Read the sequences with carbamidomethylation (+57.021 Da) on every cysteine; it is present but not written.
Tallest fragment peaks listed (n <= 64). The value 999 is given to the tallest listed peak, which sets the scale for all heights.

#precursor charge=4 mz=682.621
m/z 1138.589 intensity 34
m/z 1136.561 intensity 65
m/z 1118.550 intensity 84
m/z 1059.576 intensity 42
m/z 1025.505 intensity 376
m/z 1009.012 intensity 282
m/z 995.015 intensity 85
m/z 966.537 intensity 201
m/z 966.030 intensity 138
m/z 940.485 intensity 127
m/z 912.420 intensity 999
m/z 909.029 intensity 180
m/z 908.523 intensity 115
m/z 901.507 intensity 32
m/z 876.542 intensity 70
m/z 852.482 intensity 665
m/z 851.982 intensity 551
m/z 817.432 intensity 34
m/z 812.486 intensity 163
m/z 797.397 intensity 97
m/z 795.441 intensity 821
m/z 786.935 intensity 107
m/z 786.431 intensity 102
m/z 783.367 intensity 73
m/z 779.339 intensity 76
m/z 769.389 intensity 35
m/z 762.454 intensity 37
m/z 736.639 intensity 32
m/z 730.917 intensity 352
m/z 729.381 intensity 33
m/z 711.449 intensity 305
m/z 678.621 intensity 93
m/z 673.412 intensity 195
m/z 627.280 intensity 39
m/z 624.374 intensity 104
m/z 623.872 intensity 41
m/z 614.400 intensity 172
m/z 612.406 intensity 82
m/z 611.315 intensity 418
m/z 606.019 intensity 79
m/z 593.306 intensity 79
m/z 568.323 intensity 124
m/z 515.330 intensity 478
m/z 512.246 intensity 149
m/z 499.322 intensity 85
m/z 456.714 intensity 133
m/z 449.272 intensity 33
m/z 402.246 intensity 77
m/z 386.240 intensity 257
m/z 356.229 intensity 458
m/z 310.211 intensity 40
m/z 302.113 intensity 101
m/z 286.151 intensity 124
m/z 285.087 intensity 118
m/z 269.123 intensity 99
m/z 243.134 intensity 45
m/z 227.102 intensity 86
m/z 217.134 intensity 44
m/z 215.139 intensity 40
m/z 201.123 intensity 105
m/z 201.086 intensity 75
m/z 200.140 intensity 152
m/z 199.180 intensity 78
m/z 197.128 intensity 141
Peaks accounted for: 402.246 -> y3 | 515.330 -> y4 | 614.400 -> y5 | 711.449 -> y6 | 356.229 -> y6(2+) | 623.872 -> y10(2+) | 673.412 -> y11(2+) | 449.272 -> y11(3+) | 730.917 -> y12(2+) | 795.441 -> y13(2+) | 851.982 -> y14(2+) | 568.323 -> y14(3+) | 908.523 -> y15(2+) | 606.019 -> y15(3+) | 966.030 -> y16(2+) | 286.151 -> b2 | 512.246 -> b4 | 611.315 -> b5 | 797.397 -> b6 | 912.420 -> b7 | 456.714 -> b7(2+) | 1025.505 -> b8 | 1138.589 -> b9 | 940.485 -> b15(2+) | 1009.012 -> b16(2+) | 786.431 -> y13-H2O(2+) | 786.935 -> y13-NH3(2+) | 269.123 -> b2-NH3 | 593.306 -> b5-H2O | 197.128 -> int PV | 215.139 -> int LE-CO | 227.102 -> int PE | 243.134 -> int LE | 302.113 -> int WD | 310.211 -> int PVL | 627.280 -> int PEVWD | 852.482 -> y14(2+)+i | 909.029 -> y15(2+)+i | 966.537 -> y16(2+)+i
ID: ERPEVWDILEDVIREHPVLLNR [confident, 99%]
Modifications: none; Theoretical neutral mass: 2726.4504 Da; Intensity explained: 81%; Backbone bonds with an ion: 15 of 21; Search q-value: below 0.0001; Observed mass: 2726.455 Da
Likely co-fragmented peptide: EAGLVHEVVDSVEALLPAAK (3+, m/z 683.04): 201.086 -> b2 | 386.240 -> y4 | 499.322 -> y5 | 612.406 -> y6 | 812.486 -> y8 | 1136.561 -> b11

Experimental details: Taxon: Myxococcus xanthus DK 1622. Experimental condition: strain: DK1622 derivative. The peptides come from proteins digested with trypsin. Analysis was carried out on Q Exactive.